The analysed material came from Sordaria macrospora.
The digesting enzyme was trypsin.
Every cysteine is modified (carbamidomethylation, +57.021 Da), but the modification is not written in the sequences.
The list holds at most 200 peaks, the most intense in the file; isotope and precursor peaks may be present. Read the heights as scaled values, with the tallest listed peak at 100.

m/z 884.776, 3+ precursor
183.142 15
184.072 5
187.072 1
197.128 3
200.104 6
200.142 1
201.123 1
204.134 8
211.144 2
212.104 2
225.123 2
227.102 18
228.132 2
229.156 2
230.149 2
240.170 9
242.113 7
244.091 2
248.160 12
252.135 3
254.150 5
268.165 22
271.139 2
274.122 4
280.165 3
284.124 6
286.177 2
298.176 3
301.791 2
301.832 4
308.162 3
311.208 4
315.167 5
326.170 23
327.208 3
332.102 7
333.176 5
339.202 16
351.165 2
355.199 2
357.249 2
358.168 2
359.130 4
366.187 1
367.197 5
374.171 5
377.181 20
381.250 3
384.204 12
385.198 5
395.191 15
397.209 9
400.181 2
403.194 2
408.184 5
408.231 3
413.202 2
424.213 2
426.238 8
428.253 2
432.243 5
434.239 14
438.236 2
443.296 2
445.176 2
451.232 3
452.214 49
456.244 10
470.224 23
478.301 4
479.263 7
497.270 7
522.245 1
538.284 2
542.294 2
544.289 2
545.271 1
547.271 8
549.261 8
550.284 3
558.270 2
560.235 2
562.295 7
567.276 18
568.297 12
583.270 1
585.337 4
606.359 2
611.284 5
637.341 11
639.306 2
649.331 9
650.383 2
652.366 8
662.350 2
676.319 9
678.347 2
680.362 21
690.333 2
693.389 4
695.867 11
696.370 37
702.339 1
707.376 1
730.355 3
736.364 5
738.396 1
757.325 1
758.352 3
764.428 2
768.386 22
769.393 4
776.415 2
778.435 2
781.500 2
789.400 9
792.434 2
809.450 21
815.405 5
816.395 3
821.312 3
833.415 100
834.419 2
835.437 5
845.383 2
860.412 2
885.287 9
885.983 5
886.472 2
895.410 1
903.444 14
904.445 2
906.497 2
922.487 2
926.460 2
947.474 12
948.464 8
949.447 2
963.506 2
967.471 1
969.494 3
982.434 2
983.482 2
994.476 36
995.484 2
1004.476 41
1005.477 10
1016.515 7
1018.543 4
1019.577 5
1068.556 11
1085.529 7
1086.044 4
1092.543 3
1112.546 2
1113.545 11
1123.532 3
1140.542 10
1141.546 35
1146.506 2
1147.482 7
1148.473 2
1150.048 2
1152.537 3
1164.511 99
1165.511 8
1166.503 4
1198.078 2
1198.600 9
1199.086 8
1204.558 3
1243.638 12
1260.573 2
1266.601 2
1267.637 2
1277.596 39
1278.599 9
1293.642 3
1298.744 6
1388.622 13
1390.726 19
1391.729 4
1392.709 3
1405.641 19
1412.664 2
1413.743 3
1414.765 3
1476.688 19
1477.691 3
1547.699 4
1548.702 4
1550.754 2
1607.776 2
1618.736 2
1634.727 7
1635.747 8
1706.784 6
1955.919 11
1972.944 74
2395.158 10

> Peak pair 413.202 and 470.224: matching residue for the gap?
With a residue mass of 57.021, glycine (G) matches the gap of 57.022.

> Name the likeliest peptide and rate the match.
(pyro)-QLTSGPLPGLASAAQICGNPSSQWTK [0.99]

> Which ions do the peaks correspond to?
248.160  y(2)
434.239  y(3)
562.295  y(4)
649.331  y(5)
736.364  y(6)
833.415  y(7)
1004.476  y(9)
1164.511  y(10)
1277.596  y(11)
639.306  y(11)++
1405.641  y(12)
1476.688  y(13)
1972.944  y(19)
225.123  b(2)
326.170  b(3)
413.202  b(4)
470.224  b(5)
567.276  b(6)
680.362  b(7)
1018.543  b(11)
230.149  y(2)-H2O
544.289  y(4)-H2O
545.271  y(4)-NH3
815.405  y(7)-H2O
816.395  y(7)-NH3
1146.506  y(10)-H2O
1147.482  y(10)-NH3
1260.573  y(11)-NH3
1388.622  y(12)-NH3
1955.919  y(19)-NH3
308.162  b(3)-H2O
395.191  b(4)-H2O
452.214  b(5)-H2O
549.261  b(6)-H2O
662.350  b(7)-H2O
197.128  a(2)
298.176  a(3)
652.366  a(7)
200.104  int AQ
211.144  int PL
212.104  int NP
242.113  int SGP
268.165  int GPL
271.139  int AAQ
274.122  int IC
332.102  int CGN
339.202  int PGLA
355.199  int SGPL
358.168  int SAAQ
381.250  int LPGL
400.181  int PSSQ
478.301  int PLPGL
497.270  int PGLASA
834.419  y(7) isotope
1005.477  y(9) isotope
1165.511  y(10) isotope
1278.599  y(11) isotope
1477.691  y(13) isotope
Looks chimeric with: VFHPGVMPEFPEGFEAVDHGLGGLLNLEDVEGK (4+, m/z 884.69): y(2) 204.134, y(3) 333.176, b(3) 384.204, y(4) 432.243, y(5) 547.271, b(6) 637.341, b(7) 768.386, y(7) 789.400, y(8) 903.444, b(9) 994.476, b(10) 1141.546